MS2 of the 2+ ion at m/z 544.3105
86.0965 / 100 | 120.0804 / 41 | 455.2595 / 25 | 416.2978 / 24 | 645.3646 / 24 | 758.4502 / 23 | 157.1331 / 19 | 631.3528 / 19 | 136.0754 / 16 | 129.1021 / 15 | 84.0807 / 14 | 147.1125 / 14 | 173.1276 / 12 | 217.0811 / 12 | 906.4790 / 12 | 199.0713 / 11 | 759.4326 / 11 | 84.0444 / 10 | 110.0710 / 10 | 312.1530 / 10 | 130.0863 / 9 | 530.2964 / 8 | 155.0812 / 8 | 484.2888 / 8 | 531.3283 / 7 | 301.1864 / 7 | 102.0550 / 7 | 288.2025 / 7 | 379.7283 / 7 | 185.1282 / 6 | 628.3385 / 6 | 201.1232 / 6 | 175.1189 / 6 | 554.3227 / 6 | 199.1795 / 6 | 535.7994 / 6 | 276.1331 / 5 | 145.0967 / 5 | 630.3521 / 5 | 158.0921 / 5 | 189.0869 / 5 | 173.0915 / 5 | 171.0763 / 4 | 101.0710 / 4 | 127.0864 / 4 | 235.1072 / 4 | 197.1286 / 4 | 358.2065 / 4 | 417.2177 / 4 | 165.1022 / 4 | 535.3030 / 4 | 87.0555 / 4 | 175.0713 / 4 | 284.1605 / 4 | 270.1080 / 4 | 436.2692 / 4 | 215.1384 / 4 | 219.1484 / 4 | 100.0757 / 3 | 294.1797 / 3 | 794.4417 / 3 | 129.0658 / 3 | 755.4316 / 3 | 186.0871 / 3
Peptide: ESILNDIRK (99%)
Modified residues: none; Chemical formula: C46H82N14O16; Theoretical neutral mass: 1086.6033 Da; Mass error: +2.9 ppm; Cleavages seen: 6 of 8; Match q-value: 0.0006; Protein: mitogen-activated protein kinase kinase kinase (MAP3K5, A0A8C0M897); Protein positions: 266-274; Organism: Canis lupus; Residues whose order the peaks leave open: E1-S2, I7-R8
Labelled peaks: 86.0965 is imm L/I, 416.2978 is y3+, 645.3646 is y5+, 758.4502 is y6+, 129.1021 is y1-H2O+, 84.0807 is imm K-NH3, 147.1125 is y1+, 173.1276 is int SI-CO, 217.0811 is b2+, 199.0713 is b2-H2O+, 84.0444 is imm E-H2O, 312.1530 is b3-H2O+, 130.0863 is y1-NH3+, 531.3283 is y4+, 102.0550 is a1+, 379.7283 is y6++, 628.3385 is y5-NH3+, 201.1232 is int SI, 535.7994 is prec-NH3++, 189.0869 is a2+, 535.3030 is prec-H2O++, 87.0555 is imm N, 436.2692 is y7++

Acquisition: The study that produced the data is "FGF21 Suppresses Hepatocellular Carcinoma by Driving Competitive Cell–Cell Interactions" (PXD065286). Sample source (organism): Canis lupus familiaris. Conditions of this sample: strain: MDCK; material: cells; genotype: FLAG-tagged ASK1 stable expression with tetracycline-inducible Scrib shRNA; extract: biotin switch, anti-FLAG immunoprecipitation of ASK1, trypsin digest. Enzymatic digestion was performed using trypsin. The measurements were made on Q Exactive.